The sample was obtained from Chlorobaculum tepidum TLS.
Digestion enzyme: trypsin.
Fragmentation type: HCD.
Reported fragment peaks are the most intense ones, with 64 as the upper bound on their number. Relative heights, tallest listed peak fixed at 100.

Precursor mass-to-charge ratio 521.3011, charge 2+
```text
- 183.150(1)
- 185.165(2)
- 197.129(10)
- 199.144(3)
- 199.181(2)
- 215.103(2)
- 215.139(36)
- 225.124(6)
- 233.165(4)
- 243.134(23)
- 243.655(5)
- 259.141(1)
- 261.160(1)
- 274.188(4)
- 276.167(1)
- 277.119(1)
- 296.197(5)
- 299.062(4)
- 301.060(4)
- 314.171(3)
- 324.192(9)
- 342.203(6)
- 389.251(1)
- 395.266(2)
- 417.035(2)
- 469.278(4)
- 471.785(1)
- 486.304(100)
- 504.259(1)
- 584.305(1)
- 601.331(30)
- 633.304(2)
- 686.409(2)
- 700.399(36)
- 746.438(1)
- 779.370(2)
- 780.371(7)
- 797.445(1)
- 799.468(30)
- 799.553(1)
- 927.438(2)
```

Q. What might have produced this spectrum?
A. ELVVDPLTR
Estimated confidence: 0.99
Also possible: none close

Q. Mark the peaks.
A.
y2 276.167
y3 389.251
y4 486.304
y4²⁺ 243.655
y5 601.331
y6 700.399
y7 799.468
b2 243.134
b3 342.203
y2-NH3 259.141
y4-NH3 469.278
y5-NH3 584.305
b2-H2O 225.124
b3-H2O 324.192
a2 215.139
int. VV 199.144
int. VD 215.103
int. VVD 314.171

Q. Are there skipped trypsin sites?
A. No missed cleavages.

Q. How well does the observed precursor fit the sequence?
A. Error +1.0 ppm vs. calculated m/z 521.3006.